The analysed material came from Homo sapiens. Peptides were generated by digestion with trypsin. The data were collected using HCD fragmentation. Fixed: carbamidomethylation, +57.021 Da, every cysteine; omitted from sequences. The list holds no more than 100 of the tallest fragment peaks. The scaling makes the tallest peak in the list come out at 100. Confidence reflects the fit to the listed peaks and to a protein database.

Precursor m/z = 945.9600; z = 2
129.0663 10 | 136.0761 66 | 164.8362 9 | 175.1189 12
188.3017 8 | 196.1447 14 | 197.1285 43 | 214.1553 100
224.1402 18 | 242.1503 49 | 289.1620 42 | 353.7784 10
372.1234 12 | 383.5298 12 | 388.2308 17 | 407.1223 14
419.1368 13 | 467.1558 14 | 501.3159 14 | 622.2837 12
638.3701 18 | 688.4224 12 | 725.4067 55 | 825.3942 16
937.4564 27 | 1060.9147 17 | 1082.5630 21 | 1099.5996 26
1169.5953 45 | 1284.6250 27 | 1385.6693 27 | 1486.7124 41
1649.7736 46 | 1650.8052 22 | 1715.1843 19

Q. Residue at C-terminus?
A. Arginine, i.e. R.

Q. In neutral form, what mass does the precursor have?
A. 1889.905 Da, calculated as (m/z − 1.00728) × 2.

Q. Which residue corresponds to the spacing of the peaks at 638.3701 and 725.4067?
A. A gap of 87.0366 fits serine (S), residue mass 87.0320.

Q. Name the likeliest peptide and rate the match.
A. QIYTTDSDEISHIVNR
Conf.: 99%

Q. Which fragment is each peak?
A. imm Y at 136.0761; y1 at 175.1189; a2 at 214.1553; b2-H2O at 224.1402; b2 at 242.1503; y2 at 289.1620; y3 at 388.2308; y4 at 501.3159; y5 at 638.3701; y6 at 725.4067; y14^2 at 825.3942; precursor-NH3^2 at 937.4564; y9 at 1082.5630; y10 at 1169.5953; y11 at 1284.6250; y12 at 1385.6693; y13 at 1486.7124; y14 at 1649.7736

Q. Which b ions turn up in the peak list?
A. b2.